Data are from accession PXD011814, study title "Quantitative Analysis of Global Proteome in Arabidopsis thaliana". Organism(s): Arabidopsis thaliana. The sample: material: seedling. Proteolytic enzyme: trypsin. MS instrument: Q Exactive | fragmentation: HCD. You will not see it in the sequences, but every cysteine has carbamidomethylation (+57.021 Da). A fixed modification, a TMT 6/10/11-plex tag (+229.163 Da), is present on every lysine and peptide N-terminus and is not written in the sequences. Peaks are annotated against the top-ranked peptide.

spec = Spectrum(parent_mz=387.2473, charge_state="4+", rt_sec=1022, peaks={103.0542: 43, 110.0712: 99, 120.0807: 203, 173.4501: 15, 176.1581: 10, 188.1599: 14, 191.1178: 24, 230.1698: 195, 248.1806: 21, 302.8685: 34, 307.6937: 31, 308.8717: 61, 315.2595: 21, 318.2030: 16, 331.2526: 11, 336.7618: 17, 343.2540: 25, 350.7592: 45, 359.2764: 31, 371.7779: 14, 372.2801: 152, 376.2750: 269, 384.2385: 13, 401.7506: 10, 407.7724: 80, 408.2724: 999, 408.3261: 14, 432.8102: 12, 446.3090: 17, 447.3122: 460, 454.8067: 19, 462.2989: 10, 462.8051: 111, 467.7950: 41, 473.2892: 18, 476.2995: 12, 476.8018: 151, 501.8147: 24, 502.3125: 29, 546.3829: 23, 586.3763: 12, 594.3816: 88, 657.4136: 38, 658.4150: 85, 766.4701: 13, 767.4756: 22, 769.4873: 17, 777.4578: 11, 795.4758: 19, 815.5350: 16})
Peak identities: y1 +K = 376.28, y2 +A = 447.31, y3 +F = 594.38, b1 +I = 343.25, b2^2+ +K = 350.76, b3 +D = 815.54, b3^2+ = 408.27, b4^2+ +H = 476.80, b4^3+ = 318.20, b4-H2O^2+ = 467.80, a1 = 315.26, KD internal = 473.29, imm(H) = 110.07, imm(F) = 120.08, cleaved tag = 230.17
Top hit: IKDHFAK
How sure: confident
Modifications: only the fixed ones
Elemental formula: C64[13C]12H123N14[15N]3O16
Monoisotopic mass: 1544.9647 Da
Share of listed intensity explained: 71%